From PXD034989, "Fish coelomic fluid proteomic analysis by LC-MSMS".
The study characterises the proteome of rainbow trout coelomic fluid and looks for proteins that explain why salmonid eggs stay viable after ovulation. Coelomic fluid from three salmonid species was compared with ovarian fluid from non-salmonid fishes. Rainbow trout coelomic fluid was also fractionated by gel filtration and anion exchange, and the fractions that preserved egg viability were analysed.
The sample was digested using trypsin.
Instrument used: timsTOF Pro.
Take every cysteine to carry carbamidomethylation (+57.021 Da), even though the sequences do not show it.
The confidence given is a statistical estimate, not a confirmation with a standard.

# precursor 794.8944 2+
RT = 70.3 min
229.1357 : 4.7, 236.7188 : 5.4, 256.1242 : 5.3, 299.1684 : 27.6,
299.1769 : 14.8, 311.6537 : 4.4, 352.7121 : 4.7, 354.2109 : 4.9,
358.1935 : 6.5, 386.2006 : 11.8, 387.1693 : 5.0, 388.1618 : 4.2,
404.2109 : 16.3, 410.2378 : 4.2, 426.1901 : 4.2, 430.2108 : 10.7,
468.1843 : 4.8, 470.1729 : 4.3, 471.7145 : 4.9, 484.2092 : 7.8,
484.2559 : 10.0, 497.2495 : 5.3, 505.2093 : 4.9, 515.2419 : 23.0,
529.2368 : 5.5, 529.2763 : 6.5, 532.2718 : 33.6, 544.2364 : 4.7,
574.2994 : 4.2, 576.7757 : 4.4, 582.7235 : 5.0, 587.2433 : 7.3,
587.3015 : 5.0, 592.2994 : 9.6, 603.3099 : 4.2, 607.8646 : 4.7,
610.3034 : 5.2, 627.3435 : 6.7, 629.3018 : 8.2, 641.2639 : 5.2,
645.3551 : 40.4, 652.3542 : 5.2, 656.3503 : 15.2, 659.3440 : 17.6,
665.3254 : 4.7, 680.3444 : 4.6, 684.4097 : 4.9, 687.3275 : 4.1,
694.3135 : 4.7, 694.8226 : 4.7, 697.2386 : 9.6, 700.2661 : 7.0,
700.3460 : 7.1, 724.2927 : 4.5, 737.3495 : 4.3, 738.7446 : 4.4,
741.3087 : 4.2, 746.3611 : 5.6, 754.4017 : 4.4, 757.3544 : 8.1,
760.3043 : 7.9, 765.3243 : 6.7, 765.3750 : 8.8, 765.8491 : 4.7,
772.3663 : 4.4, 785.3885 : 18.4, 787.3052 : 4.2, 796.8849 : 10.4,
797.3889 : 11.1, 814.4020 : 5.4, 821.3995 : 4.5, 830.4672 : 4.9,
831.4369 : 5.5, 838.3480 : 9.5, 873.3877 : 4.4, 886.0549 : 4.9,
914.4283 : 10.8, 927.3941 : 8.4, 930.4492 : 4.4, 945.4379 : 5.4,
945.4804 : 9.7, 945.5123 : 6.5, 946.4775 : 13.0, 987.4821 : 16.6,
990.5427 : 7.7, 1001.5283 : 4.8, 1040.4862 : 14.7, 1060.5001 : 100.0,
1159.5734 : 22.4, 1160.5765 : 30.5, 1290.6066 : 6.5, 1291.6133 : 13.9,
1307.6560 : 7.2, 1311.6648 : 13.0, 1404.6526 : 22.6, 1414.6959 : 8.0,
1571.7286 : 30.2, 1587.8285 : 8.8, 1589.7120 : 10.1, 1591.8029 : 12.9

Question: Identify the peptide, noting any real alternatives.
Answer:
* ALNMVDNWLQEQK [99%]

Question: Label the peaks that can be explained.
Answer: b(3) 299.1684; y(3)-18 386.2006; y(3) 404.2109; b(4) 430.2108; y(4)-17 515.2419; int(DNWL) 529.2368; b(5) 529.2763; y(4) 532.2718; y(5)-18 627.3435; y(5) 645.3551; y(11)-17(2+) 694.3135; y(6)-17 814.4020; y(6) 831.4369; b(8)-17 927.3941; y(7) 945.4804; b(9)-17 1040.4862; y(8) 1060.5001; y(9) 1159.5734; y(9)+i 1160.5765; y(10) 1290.6066; y(11) 1404.6526